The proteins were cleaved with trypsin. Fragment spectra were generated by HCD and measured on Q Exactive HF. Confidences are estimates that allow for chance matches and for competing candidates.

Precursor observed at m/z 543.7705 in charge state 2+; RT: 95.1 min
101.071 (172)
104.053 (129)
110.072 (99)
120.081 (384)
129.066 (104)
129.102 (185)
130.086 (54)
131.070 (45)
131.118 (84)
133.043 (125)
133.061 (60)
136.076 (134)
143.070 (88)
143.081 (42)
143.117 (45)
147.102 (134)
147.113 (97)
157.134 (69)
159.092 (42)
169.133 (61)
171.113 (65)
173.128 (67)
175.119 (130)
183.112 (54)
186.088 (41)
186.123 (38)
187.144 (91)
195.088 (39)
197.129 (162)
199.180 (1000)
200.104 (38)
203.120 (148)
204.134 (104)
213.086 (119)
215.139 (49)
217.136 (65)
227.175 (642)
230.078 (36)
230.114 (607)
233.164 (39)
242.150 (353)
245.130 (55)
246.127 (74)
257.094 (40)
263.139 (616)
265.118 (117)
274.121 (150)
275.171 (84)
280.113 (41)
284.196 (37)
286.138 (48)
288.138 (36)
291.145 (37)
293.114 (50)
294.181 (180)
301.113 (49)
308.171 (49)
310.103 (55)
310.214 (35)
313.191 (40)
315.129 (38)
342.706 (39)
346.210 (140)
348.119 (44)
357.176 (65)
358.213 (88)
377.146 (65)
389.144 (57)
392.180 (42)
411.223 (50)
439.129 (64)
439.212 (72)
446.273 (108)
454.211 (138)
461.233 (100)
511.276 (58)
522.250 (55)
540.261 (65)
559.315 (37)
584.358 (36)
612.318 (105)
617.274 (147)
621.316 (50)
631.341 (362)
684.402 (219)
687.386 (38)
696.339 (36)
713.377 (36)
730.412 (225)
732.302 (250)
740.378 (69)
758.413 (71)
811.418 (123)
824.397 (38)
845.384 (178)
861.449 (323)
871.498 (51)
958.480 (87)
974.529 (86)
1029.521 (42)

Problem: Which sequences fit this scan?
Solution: GALLDYC(+57.02)FK
P(correct): 99%

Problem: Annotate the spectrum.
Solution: 147.113 is y1, 294.181 is y2, 454.211 is y3, 617.274 is y4, 732.302 is y5, 845.384 is y6, 958.480 is y7, 129.066 is b2, 242.150 is b3, 129.102 is y1-H2O, 130.086 is y1-NH3, 101.071 is a2, 120.081 is imm. F, 133.043 is imm. C(cam), 136.076 is imm. Y
Probable co-eluting peptide: ILFNDAFAQTAGHAR, charge 3, m/z 544.62; its peaks: 175.119 is y1, 227.175 is b2, 511.276 is y5, 612.318 is y6, 740.378 is y7, 811.418 is y8, 1029.521 is y10